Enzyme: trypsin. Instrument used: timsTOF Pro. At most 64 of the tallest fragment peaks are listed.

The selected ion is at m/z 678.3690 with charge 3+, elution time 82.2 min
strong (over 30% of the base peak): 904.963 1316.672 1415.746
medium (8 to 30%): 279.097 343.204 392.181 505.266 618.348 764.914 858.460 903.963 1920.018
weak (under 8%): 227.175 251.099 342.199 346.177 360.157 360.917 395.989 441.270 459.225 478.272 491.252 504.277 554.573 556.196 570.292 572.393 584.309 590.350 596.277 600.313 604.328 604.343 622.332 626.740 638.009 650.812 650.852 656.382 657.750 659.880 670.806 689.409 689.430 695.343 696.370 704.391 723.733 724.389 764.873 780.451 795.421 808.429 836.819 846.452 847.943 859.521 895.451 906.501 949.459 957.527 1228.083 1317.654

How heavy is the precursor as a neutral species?
The calculation (m/z − 1.00728) × 3 returns 2032.085 Da.

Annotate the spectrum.
b2 (227.175), DY internal (279.097), b3 (342.199), PDF internal (360.157), LDY internal (392.181), VPDF internal (459.225), DYIV internal (491.252), b4 (505.266), b5 (618.348), y5 (622.332), y13^2 (764.914), y14^2 (846.452), y7 (858.460), y15-17^2 (895.451), y15^2 (903.963), y8 (957.527), y11 (1316.672), y12 (1415.746), y16 (1920.018)

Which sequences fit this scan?
LLDYIVPDFVHVLYNGR
Estimated confidence: 99%
Lower-ranked matches: none in contention

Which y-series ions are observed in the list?
y5, y7, y8, y11, y12, y13, y14, y15 and y16.

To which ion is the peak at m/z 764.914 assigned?
m/z 764.914, ion y13^2, the last 13 residues (IVPDFVHVLYNGR), charge 2+.